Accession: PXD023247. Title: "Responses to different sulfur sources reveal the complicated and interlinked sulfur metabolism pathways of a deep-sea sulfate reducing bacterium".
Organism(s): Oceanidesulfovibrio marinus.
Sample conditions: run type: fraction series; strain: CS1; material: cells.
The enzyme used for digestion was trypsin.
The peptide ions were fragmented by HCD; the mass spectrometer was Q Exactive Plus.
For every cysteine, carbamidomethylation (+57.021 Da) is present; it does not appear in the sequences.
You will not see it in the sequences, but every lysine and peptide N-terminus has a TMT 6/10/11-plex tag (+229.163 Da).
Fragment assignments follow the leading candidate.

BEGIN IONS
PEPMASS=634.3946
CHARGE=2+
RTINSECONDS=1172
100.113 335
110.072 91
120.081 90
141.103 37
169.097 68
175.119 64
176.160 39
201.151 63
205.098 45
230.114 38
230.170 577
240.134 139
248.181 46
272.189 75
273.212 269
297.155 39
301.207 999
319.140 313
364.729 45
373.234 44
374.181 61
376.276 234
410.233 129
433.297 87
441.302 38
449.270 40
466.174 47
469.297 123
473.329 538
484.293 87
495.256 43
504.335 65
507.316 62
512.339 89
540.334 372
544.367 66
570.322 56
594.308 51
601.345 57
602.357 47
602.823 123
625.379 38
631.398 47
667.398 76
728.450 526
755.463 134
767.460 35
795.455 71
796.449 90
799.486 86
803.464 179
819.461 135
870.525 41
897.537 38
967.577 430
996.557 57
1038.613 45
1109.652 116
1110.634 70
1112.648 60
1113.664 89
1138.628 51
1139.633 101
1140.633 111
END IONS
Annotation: 376.276 (y1), 473.329 (y2), 544.367 (y3), 631.398 (y4), 728.450 (y5), 364.729 (y5(2+)), 799.486 (y6), 870.525 (y7), 967.577 (y8), 484.293 (y8(2+)), 301.207 (b1), 469.297 (b3), 540.334 (b4), 795.455 (b7), 273.212 (a1), 441.302 (a3), 512.339 (a4), 767.460 (a7), 141.103 (internal PA-28), 169.097 (internal PA), 240.134 (internal PAA), 495.256 (internal PAAPSA), 230.170 (cleaved tag)
Sequences that fit:
#1 APAAPSAPK | 99%
Molecular formula: C52[13C]8H100N12[15N]2O15 | Backbone bonds with an ion: 8 of 8 | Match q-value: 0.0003 | Species: Oceanidesulfovibrio marinus | Measured neutral mass: 1266.775 Da | Order taken from the database: none